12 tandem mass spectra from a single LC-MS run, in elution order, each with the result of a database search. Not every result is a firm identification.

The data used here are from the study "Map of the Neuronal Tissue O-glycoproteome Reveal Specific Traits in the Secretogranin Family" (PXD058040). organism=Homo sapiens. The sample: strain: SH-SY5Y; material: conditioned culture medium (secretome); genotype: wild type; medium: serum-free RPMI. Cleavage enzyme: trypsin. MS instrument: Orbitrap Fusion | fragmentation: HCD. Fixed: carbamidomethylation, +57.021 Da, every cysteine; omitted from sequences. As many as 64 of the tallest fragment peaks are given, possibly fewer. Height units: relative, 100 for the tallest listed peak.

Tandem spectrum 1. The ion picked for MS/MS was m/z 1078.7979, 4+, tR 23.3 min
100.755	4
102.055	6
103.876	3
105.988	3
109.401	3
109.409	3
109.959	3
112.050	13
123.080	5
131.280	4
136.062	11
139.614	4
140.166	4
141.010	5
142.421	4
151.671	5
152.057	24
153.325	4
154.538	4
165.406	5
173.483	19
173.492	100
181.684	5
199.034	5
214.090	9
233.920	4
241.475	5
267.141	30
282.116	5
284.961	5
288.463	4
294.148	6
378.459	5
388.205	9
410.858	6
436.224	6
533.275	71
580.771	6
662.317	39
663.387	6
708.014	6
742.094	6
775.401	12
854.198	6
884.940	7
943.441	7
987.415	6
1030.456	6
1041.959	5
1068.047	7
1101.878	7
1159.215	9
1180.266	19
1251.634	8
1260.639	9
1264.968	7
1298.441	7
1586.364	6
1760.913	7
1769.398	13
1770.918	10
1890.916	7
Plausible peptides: not identified

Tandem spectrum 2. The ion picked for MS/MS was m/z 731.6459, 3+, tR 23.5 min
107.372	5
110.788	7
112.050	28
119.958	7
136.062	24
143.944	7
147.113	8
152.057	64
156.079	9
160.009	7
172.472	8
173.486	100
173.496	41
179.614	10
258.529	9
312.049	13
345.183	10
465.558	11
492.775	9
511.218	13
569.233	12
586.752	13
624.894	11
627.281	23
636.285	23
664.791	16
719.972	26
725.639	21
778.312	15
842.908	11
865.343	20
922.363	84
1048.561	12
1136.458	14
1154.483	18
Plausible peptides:
#1 ESEDKPEIEDVGSDEEEEK 90%
What each peak is: y1 = 147.113 | y9++ = 511.218 | b10++ = 586.752 | b11-H2O++ = 627.281 | b11++ = 636.285 | b12++ = 664.791 | prec-H2O+++ = 725.639 | y6 = 778.312 | y7 = 865.343 | y8 = 922.363 | y10 = 1136.458 | b10-H2O = 1154.483

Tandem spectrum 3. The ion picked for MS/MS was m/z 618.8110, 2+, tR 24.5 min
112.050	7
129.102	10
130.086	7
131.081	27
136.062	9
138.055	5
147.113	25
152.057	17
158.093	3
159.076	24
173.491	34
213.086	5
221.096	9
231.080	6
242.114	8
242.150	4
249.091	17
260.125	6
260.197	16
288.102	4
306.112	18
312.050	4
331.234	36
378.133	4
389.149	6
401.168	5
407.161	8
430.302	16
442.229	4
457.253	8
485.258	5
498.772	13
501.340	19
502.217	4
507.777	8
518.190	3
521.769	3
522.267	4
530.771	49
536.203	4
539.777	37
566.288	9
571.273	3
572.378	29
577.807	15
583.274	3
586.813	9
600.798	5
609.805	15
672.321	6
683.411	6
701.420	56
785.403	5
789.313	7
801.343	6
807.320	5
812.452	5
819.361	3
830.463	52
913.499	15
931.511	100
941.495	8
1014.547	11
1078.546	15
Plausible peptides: no reliable match

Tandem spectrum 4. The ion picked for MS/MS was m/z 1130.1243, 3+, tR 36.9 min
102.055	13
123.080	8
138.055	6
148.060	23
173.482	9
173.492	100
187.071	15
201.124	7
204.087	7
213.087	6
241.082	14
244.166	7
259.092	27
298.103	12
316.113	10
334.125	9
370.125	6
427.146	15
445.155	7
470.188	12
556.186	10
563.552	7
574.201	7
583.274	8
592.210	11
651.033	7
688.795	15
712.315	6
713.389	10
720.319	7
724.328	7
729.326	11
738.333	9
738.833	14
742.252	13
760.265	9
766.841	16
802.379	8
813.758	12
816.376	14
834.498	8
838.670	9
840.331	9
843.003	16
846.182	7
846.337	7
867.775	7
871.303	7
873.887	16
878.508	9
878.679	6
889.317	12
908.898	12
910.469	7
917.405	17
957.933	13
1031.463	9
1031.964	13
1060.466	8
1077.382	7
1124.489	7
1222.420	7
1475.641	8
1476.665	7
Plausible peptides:
#1 EEEENGKDASEDSAQSGSEGGSGHASAHYM[Oxidation]YR 55%
What each peak is: a1 = 102.055 | b2-H2O = 241.082 | b2 = 259.092 | b3-H2O = 370.125

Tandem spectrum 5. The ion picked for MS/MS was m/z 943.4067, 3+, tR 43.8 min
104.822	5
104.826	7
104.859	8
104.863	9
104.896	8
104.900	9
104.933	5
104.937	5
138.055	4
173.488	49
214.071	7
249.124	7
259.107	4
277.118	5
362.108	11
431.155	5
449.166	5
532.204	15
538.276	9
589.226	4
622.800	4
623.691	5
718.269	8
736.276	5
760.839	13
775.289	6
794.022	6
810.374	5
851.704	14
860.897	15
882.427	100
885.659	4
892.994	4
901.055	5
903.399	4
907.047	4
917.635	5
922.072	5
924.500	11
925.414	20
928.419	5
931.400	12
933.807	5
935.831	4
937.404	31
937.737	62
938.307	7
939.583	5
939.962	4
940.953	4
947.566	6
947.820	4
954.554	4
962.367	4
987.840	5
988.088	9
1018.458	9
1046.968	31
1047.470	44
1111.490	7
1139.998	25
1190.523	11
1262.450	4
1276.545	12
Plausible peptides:
#1 EFGDTGEGWETVEM[Oxidation]HPAYTEEELR 90%
What each peak is: a2 = 249.124 | b2-H2O = 259.107 | b2 = 277.118 | b4-H2O = 431.155 | b4 = 449.166 | b5-H2O = 532.204 | b6-H2O = 589.226 | y10++ = 622.800 | b7-H2O = 718.269 | b7 = 736.276 | y12++ = 760.839 | b8-H2O = 775.289 | y13++ = 810.374 | y14++ = 860.897 | prec-CH4SO+++ = 922.072 | y15++ = 925.414 | prec-H2O+++ = 937.404 | prec-NH3+++ = 937.737 | y16++ = 1018.458 | y17++ = 1046.968 | y17++ 13C = 1047.470 | y18++ = 1111.490 | y19++ = 1139.998 | y20++ = 1190.523 | y22++ = 1276.545

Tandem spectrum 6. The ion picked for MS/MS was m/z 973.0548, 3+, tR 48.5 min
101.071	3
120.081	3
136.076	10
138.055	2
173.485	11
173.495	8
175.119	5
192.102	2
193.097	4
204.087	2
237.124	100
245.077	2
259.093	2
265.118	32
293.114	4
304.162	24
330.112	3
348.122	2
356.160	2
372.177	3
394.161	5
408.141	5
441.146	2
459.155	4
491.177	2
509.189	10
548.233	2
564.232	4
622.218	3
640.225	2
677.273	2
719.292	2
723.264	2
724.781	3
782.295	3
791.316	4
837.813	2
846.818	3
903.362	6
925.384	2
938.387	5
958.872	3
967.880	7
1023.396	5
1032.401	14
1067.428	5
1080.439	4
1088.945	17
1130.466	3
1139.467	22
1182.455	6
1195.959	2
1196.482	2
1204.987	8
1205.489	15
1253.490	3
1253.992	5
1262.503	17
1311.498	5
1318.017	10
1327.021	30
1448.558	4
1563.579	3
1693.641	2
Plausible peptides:
#1 TYEDMTLEELEDHEDEFNEEDER 99%
What each peak is: imm F = 120.081 | imm Y = 136.076 | y1 = 175.119 | a2 = 237.124 | int(ED) = 245.077 | int(EE) = 259.093 | b2 = 265.118 | int(YE) = 293.114 | y2 = 304.162 | int(DMT-H2O) = 330.112 | int(DMT) = 348.122 | int(LEE) = 372.177 | b3 = 394.161 | int(YED) = 408.141 | b4-H2O = 491.177 | b4 = 509.189 | y4 = 548.233 | b5-H2O = 622.218 | b5 = 640.225 | y5 = 677.273 | b6-H2O = 723.264 | y11++ = 724.781 | y12++ = 782.295 | y6 = 791.316 | y13-H2O++ = 837.813 | y13++ = 846.818 | y14++ = 903.362 | y7 = 938.387 | y15-H2O++ = 958.872 | y15++ = 967.880 | y16-H2O++ = 1023.396 | y16++ = 1032.401 | y8 = 1067.428 | y17-NH3++ = 1080.439 | y17++ = 1088.945 | y18-H2O++ = 1130.466 | y18++ = 1139.467 | y9 = 1182.455 | y19-NH3++ = 1196.482 | y19++ = 1204.987 | y19++ 13C = 1205.489 | y20-H2O++ = 1253.490 | y20-NH3++ = 1253.992 | y20++ = 1262.503 | y10 = 1311.498 | y21-H2O++ = 1318.017 | y21++ = 1327.021 | y11 = 1448.558 | y12 = 1563.579

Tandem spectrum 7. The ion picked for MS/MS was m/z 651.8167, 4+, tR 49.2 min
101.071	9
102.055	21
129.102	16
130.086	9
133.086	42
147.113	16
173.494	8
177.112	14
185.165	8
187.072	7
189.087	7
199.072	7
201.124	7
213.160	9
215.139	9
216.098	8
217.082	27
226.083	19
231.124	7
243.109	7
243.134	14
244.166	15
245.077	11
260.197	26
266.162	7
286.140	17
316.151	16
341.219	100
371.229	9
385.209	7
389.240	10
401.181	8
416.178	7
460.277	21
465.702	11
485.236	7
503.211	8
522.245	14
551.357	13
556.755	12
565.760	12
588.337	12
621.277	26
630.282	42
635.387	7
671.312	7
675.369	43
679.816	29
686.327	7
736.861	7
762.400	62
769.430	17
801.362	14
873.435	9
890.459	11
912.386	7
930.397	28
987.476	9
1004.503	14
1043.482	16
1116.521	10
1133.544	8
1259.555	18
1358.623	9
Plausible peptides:
#1 KHSGFEDELSEVLENQSSQAELK 99%
What each peak is: imm Q = 101.071 | imm E = 102.055 | y1-H2O = 129.102 | y1-NH3 = 130.086 | y1 = 147.113 | int(VL-CO) = 185.165 | int(SE-CO) = 189.087 | int(SE-H2O) = 199.072 | int(LS) = 201.124 | int(VL) = 213.160 | int(EL-CO) = 215.139 | int(QS) = 216.098 | int(SE) = 217.082 | int(NQ) = 243.109 | int(EL) = 243.134 | int(ED) = 245.077 | y2 = 260.197 | b2 = 266.162 | int(SEV) = 316.151 | y3-H2O = 371.229 | y3 = 389.240 | b7++ = 401.181 | int(SQAE) = 416.178 | y4 = 460.277 | b8++ = 465.702 | int(LENQ) = 485.236 | b9++ = 522.245 | b10-H2O++ = 556.755 | b10++ = 565.760 | y5 = 588.337 | b11-H2O++ = 621.277 | b11++ = 630.282 | y6 = 675.369 | b12++ = 679.816 | b6 = 686.327 | y7 = 762.400 | b7 = 801.362 | y8-NH3 = 873.435 | y8 = 890.459 | b8-H2O = 912.386 | b8 = 930.397 | y9-NH3 = 987.476 | y9 = 1004.503 | b9 = 1043.482 | y10-NH3 = 1116.521 | y10 = 1133.544 | b11 = 1259.555 | b12 = 1358.623
Probably mixed in: ADVVWKDVDGVSMPIPPK (3+, m/z 651.68): b2 = 187.072 | y2 = 244.166 | b3 = 286.140 | y3 = 341.219 | b4 = 385.209 | y5 = 551.357 | y7 = 769.430

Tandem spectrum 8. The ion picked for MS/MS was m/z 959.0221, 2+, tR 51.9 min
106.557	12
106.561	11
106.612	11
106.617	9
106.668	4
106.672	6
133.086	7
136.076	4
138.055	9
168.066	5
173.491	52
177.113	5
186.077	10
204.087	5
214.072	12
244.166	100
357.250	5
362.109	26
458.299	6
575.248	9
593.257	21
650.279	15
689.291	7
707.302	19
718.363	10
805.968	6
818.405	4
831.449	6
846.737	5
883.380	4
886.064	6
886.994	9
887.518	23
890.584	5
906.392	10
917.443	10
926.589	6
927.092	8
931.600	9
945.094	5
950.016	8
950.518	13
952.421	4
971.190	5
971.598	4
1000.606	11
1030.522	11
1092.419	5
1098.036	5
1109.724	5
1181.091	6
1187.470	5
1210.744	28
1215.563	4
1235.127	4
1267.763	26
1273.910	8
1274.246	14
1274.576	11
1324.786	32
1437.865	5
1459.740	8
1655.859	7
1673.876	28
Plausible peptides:
#1 GSYGDLGGPIITTQVTIPK 99%
What each peak is: imm Y = 136.076 | y2 = 244.166 | y3 = 357.250 | y4 = 458.299 | b6-H2O = 575.248 | b6 = 593.257 | b7 = 650.279 | b8-H2O = 689.291 | b8 = 707.302 | y17++ = 886.994 | y8 = 887.518 | b10 = 917.443 | prec-H2O++ = 950.016 | prec-H2O++ 13C = 950.518 | y9 = 1000.606 | b11 = 1030.522 | y11 = 1210.744 | y12 = 1267.763 | y13 = 1324.786 | y14 = 1437.865 | b15 = 1459.740 | b17-H2O = 1655.859 | b17 = 1673.876

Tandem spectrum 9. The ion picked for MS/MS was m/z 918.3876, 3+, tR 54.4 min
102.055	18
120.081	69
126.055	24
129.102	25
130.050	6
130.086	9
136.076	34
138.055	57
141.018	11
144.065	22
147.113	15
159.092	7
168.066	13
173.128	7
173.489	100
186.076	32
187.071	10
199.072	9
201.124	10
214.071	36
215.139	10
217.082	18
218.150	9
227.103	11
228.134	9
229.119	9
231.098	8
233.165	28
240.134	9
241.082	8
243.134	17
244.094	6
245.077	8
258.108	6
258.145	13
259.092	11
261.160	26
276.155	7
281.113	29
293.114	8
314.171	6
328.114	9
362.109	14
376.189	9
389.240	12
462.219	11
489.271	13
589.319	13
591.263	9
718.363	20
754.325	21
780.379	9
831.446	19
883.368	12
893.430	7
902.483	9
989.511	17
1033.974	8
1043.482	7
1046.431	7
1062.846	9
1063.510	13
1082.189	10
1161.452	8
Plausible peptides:
#1 IFLDLDTDDDLNSDDYEYEDEAK 90%
What each peak is: imm E = 102.055 | imm F = 120.081 | y1-H2O = 129.102 | y1-NH3 = 130.086 | imm Y = 136.076 | y1 = 147.113 | y2-NH3 = 201.124 | y2 = 218.150 | a2 = 233.165 | b2 = 261.160 | int(FLD) = 376.189 | y4 = 462.219 | b4 = 489.271 | y5 = 591.263 | y6 = 754.325 | y7 = 883.368 | y8 = 1046.431 | y9 = 1161.452

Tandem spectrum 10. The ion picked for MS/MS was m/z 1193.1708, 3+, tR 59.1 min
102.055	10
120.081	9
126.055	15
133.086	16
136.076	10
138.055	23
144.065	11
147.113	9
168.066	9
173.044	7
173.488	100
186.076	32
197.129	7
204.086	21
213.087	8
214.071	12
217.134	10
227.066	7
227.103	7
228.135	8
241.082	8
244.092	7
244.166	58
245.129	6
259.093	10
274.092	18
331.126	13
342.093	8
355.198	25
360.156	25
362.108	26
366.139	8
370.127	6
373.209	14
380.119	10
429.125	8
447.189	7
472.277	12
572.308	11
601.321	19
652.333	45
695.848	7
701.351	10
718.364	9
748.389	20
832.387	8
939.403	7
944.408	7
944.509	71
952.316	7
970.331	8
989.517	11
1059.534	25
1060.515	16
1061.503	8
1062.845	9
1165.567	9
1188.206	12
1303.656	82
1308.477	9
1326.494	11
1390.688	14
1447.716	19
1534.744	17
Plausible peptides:
#1 EDDSSSDSFENLEEESNESGSPFDPVFEVEPK 90%
What each peak is: a1 = 102.055 | imm F = 120.081 | y1 = 147.113 | int(PV) = 197.129 | int(DP) = 213.087 | int(PF-CO) = 217.134 | b2-H2O = 227.066 | int(EP) = 227.103 | int(NL) = 228.135 | int(EE-H2O) = 241.082 | int(EN) = 244.092 | y2 = 244.166 | int(PF) = 245.129 | int(EE) = 259.093 | int(ESN) = 331.126 | b3-H2O = 342.093 | y3-H2O = 355.198 | int(PFD) = 360.156 | y3 = 373.209 | b4-H2O = 429.125 | int(SPFD) = 447.189 | y4 = 472.277 | int(PVFEV) = 572.308 | y5 = 601.321 | y11++ = 652.333 | y12++ = 695.848 | int(PVFEVE) = 701.351 | y6 = 748.389 | y8 = 944.509 | b9-H2O = 952.316 | b9 = 970.331 | y9 = 1059.534 | y11 = 1303.656 | b12-H2O = 1308.477 | b12 = 1326.494 | y12 = 1390.688 | y13 = 1447.716 | y14 = 1534.744

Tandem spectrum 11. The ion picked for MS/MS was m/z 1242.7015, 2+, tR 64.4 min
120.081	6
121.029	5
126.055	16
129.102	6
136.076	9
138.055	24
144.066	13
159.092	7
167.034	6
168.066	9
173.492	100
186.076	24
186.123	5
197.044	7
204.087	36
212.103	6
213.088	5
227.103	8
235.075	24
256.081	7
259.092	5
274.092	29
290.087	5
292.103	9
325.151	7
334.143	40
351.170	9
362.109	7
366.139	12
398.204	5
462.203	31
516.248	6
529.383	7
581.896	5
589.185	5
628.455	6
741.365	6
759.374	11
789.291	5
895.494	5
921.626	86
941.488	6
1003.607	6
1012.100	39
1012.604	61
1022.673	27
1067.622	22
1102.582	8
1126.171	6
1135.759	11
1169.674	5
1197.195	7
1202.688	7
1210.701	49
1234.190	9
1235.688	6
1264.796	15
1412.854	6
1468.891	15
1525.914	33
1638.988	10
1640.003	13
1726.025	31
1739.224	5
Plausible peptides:
#1 M[Oxidation]SVQPTVSLGGFEITPPVVLRLK 99%
What each peak is: imm F = 120.081 | y1-H2O = 129.102 | b2 = 235.075 | b3 = 334.143 | b4-CH4SO = 398.204 | b4 = 462.203 | y4 = 529.383 | y5 = 628.455 | b7-H2O = 741.365 | b7 = 759.374 | b9-CH4SO = 895.494 | y8 = 921.626 | y19++ = 1012.100 | y19++ 13C = 1012.604 | y9 = 1022.673 | y20-NH3++ = 1067.622 | y10 = 1135.759 | prec-CH4SO++ = 1210.701 | prec-NH3++ = 1234.190 | y11 = 1264.796 | y13 = 1468.891 | y14 = 1525.914 | y15 = 1638.988 | y15 13C = 1640.003 | y16 = 1726.025

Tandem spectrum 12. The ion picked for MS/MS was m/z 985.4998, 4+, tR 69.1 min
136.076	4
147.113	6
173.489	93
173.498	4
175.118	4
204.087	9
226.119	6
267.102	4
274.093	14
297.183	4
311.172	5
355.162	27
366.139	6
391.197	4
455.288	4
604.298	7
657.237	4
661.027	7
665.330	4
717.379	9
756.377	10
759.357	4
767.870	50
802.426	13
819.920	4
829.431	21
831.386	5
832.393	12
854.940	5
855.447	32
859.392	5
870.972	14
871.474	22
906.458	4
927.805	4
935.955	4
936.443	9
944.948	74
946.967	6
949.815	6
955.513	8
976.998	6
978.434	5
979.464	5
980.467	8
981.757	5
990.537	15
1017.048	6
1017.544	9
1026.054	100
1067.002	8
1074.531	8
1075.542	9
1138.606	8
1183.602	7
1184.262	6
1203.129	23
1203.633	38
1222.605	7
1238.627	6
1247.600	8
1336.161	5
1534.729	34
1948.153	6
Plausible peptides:
#1 QVYPDVEPGYLRPLIPAAAPQEPDTFEDIINDVEK 90%
What each peak is: imm Y = 136.076 | y1 = 147.113 | int(PQ) = 226.119 | int(PAAA) = 311.172 | int(PQE) = 355.162 | b3 = 391.197 | y5 = 604.298 | y6 = 717.379 | y13-NH3++ = 759.357 | y13++ = 767.870 | b7 = 831.386 | y14++ = 832.393 | b15++ = 870.972 | b15++ 13C = 871.474 | y16-NH3++ = 936.443 | y16++ = 944.948 | y17++ = 980.467 | b18++ = 990.537 | b19-H2O++ = 1017.048 | b19-NH3++ = 1017.544 | b19++ = 1026.054 | y9 = 1074.531 | y9 13C = 1075.542 | b21++ = 1138.606 | y32+++ = 1183.602 | b22++ = 1203.129 | b22++ 13C = 1203.633 | y13 = 1534.729